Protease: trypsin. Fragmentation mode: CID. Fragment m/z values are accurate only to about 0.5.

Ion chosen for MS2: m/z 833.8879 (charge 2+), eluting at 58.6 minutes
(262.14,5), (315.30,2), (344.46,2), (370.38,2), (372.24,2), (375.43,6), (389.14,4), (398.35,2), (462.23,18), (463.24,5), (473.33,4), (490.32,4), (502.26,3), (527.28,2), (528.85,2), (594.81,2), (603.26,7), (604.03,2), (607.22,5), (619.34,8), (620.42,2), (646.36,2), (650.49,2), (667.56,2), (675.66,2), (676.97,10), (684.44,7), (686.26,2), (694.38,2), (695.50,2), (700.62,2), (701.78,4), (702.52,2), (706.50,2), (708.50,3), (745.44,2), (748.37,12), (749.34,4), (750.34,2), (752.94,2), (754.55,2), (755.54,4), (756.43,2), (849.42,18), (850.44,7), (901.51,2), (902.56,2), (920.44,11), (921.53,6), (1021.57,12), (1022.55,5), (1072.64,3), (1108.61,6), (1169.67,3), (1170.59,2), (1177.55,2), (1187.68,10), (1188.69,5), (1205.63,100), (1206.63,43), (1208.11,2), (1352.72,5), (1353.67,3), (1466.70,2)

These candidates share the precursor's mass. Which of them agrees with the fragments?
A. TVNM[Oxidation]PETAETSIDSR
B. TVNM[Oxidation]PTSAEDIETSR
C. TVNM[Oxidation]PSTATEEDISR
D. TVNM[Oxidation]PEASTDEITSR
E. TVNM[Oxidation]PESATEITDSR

C: TVNM[Oxidation]PSTATEEDISR. Per candidate, the matched b and y ions number 11 for A, 11 for B, 18 for C, 10 for D and 10 for E.

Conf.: 90%
What each peak is:
y_2: 262.14
b_3: 315.30
y_3: 375.43
b_4: 462.23
b_4 isotope: 463.24
y_4-NH3: 473.33
y_4: 490.32
y_9-H2O^2+: 502.26
y_11^2+: 603.26
y_5: 619.34
y_5 isotope: 620.42
b_6: 646.36
y_12^2+: 676.97
y_6: 748.37
y_6 isotope: 749.34
y_7: 849.42
y_7 isotope: 850.44
y_8: 920.44
y_8 isotope: 921.53
y_9: 1021.57
y_9 isotope: 1022.55
y_10: 1108.61
b_11: 1177.55
y_11-H2O: 1187.68
y_11-H2O isotope: 1188.69
y_11: 1205.63
y_11 isotope: 1206.63
y_12: 1352.72
y_12 isotope: 1353.67
y_13: 1466.70